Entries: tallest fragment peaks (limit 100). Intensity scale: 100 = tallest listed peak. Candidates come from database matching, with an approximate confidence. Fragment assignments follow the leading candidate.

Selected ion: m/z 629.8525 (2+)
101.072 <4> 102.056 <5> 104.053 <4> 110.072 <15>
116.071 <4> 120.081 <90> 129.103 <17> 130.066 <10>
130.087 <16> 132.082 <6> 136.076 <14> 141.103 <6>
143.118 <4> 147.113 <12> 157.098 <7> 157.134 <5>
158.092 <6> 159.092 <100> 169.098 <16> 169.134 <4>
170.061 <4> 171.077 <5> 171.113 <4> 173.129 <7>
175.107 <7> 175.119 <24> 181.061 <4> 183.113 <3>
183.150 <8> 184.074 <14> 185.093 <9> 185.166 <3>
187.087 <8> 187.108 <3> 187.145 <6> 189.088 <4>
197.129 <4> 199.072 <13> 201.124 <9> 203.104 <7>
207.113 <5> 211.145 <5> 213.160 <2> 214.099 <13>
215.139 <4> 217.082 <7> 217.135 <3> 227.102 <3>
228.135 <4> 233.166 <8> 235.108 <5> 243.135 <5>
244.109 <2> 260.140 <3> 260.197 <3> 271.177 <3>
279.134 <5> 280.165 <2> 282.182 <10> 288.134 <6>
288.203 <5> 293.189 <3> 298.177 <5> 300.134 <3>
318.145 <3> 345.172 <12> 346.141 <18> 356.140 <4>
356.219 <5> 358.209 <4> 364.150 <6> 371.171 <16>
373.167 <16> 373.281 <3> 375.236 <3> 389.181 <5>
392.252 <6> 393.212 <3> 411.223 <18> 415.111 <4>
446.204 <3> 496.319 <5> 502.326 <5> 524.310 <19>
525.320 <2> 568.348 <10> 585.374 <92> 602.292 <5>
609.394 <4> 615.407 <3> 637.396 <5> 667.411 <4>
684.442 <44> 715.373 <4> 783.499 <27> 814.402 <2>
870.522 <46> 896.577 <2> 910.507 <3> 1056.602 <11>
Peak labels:
159.092 immonium W
585.374 y(5)
870.522 y(7)
684.442 y(6)
175.119 y(1)
371.171 b(3)-H2O
1056.602 y(8)
568.348 y(5)-NH3
185.093 b(2)-H2O
175.107 a(2)
203.104 b(2)
158.092 y(1)-NH3
288.203 y(2)
389.181 b(3)
298.177 internal-PLS
358.209 y(3)-NH3
667.411 y(6)-NH3
271.177 y(2)-NH3
375.236 y(3)
293.189 y(5) 2+
280.165 internal-PLS-H2O
Best candidate: TTWWVPLSLR
Certainty: confident, 99%
Modifications: none
Formula: C61H91N15O14
Bond coverage: 7 of 9
Protein match: Aminopeptidase (NCU02319, Q7S416)
Species: Neurospora crassa
Precursor neutral mass: 1257.690 Da

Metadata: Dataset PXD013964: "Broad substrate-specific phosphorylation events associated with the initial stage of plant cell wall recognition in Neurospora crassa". The sample is from Neurospora crassa. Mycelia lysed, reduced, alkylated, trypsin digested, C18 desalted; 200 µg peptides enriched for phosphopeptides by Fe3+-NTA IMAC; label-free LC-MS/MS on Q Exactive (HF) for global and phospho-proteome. Experimental condition: strain: FGSC 2489; genotype: wild type; medium: Vogel's salts, pre-grown on 2% sucrose; treatment: cellobiose; dose: 0.5%; time: 2 minute. Proteins were subjected to digestion with trypsin.